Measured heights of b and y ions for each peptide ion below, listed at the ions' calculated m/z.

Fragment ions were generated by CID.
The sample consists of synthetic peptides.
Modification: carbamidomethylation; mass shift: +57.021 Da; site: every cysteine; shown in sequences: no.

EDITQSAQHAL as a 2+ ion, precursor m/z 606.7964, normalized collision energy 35
m=203.14 i=4 [y2]
m=245.08 i=10 [b2]
m=313.67 i=2 [y6²⁺]
m=340.20 i=22 [y3]
m=358.16 i=9 [b3]
m=428.22 i=15 [y8²⁺]
m=459.21 i=15 [b4]
m=468.26 i=17 [y4]
m=484.76 i=12 [y9²⁺]
m=505.73 i=12 [b9²⁺]
m=539.29 i=26 [y5]
m=541.25 i=100 [b10²⁺]
m=542.28 i=9 [y10²⁺]
m=587.27 i=24 [b5]
m=626.33 i=62 [y6]
m=674.30 i=4 [b6]
m=745.34 i=4 [b7]
m=754.38 i=18 [y7]
m=855.43 i=40 [y8]
m=873.39 i=4 [b8]
m=968.52 i=7 [y9]
m=1010.45 i=5 [b9]
m=1081.49 i=5 [b10]

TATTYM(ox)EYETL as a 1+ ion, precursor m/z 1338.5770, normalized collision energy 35
m=685.29 i=6 [b6]
m=801.33 i=15 [y6]
m=814.33 i=21 [b7]
m=964.40 i=10 [y7]
m=977.39 i=37 [b8]
m=1065.44 i=10 [y8]
m=1106.43 i=85 [b9]
m=1166.49 i=23 [y9]
m=1207.48 i=100 [b10]

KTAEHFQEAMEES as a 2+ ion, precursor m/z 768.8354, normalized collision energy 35
m=364.14 i=2 [y3]
m=430.23 i=3 [b4]
m=486.23 i=1 [b8²⁺]
m=495.18 i=4 [y4]
m=521.75 i=9 [b9²⁺]
m=566.21 i=2 [y5]
m=567.29 i=10 [b5]
m=587.27 i=22 [b10²⁺]
m=651.79 i=68 [b11²⁺]
m=695.26 i=4 [y6]
m=714.36 i=11 [b6]
m=716.31 i=100 [b12²⁺]
m=823.31 i=5 [y7]
m=842.42 i=14 [b7]
m=970.38 i=4 [y8]
m=971.46 i=19 [b8]
m=1042.50 i=24 [b9]
m=1107.44 i=7 [y9]
m=1173.54 i=30 [b10]
m=1236.48 i=1 [y10]
m=1302.58 i=12 [b11]
m=1307.52 i=2 [y11]
m=1408.57 i=3 [y12]

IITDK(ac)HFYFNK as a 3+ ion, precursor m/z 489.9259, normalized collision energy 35
m=227.18 i=7 [b2]
m=443.25 i=2 [b4]
m=513.26 i=8 [y7²⁺]
m=571.29 i=2 [y4]
m=621.30 i=100 [y9²⁺]
m=677.84 i=11 [y10²⁺]

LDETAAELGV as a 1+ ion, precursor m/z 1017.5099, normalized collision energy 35
m=488.27 i=3 [y5]
m=530.25 i=1 [b5]
m=559.31 i=1 [y6]
m=601.28 i=7 [b6]
m=730.33 i=40 [b7]
m=789.40 i=3 [y8]
m=843.41 i=100 [b8]
m=900.43 i=54 [b9]

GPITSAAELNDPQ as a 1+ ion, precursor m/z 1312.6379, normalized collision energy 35
m=527.28 i=1 [b6]
m=586.28 i=1 [y5]
m=598.32 i=2 [b7]
m=715.33 i=3 [y6]
m=727.36 i=10 [b8]
m=786.36 i=3 [y7]
m=840.45 i=18 [b9]
m=857.40 i=2 [y8]
m=944.43 i=1 [y9]
m=954.49 i=9 [b10]
m=1045.48 i=2 [y10]
m=1069.52 i=100 [b11]
m=1166.57 i=2 [b12]

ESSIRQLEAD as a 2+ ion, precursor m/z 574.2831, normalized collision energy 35
m=205.08 i=40 [y2]
m=217.08 i=3 [b2]
m=304.11 i=1 [b3]
m=334.12 i=21 [y3]
m=407.72 i=5 [b7²⁺]
m=417.20 i=3 [b4]
m=447.21 i=9 [y4]
m=466.25 i=9 [y8²⁺]
m=472.25 i=33 [b8²⁺]
m=507.76 i=100 [b9²⁺]
m=509.76 i=8 [y9²⁺]
m=701.36 i=11 [b6]
m=731.37 i=34 [y6]
m=814.44 i=59 [b7]
m=844.45 i=7 [y7]
m=931.48 i=14 [y8]
m=943.48 i=89 [b8]
m=1014.52 i=5 [b9]